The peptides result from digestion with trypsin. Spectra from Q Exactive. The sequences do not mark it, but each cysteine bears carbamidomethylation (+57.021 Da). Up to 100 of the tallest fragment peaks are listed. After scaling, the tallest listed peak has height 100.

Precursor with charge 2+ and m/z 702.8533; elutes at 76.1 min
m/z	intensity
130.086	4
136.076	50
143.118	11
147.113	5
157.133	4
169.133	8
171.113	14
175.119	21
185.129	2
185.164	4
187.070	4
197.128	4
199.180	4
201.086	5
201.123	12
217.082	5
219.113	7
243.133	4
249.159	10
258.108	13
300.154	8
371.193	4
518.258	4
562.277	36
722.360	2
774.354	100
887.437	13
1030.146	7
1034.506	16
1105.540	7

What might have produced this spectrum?
LGEAFIPDLGGCR
P(correct): 99%
Alternative assignments: none

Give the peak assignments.
175.119	y1
562.277	y5
774.354	y7
887.437	y8
1034.506	y9
1105.540	y10
171.113	b2
300.154	b3
371.193	b4
518.258	b5
143.118	a2
187.070	internal GE
201.086	internal EA
219.113	internal AF
258.108	internal GEA

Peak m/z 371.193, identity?
The peak at m/z 371.193 comes from b4, that is, the first 4 residues (LGEA), charge 1+.

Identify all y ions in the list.
y1, y5, y7, y8, y9 and y10.

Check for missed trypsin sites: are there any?
No missed cleavages.

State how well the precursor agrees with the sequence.
Since the calculated m/z is 702.8506, the error works out to +3.8 ppm.